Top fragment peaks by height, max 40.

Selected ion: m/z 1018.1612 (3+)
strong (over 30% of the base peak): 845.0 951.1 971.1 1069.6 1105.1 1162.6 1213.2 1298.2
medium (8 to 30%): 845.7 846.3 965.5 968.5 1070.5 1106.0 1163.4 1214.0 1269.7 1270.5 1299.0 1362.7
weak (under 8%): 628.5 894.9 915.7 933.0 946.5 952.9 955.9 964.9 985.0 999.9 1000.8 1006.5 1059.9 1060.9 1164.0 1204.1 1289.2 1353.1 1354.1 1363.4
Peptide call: AAWEGLTDASDADLIAEQ(+0.98)EIWAATHPAAK - 0.70
Neutral mass: 3051.462 Da
Ion assignments: 933.0: y17^2, 968.5: y18^2, 971.1: y27^3, 1069.6: y20^2, 1105.1: y21^2, 1162.6: y22^2, 1204.1: y23-H2O^2, 1213.2: y23^2, 1269.7: y24^2, 1289.2: y25-H2O^2, 1298.2: y25^2, 1362.7: y26^2

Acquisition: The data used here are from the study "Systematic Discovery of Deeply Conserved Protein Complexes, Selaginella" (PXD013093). Derived from Selaginella moellendorffii. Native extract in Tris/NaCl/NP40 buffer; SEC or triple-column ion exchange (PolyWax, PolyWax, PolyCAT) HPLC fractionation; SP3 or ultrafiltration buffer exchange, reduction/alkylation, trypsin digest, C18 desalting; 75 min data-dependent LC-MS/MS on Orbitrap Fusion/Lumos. Conditions of this sample: run type: fraction series; material: green tissue; extract: native protein extract, size exclusion chromatography; fraction: SEC fraction 26. Proteolysis: trypsin. MS used: Orbitrap Fusion Lumos. Fragments were measured at unit resolution, so match them within 0.5 m/z.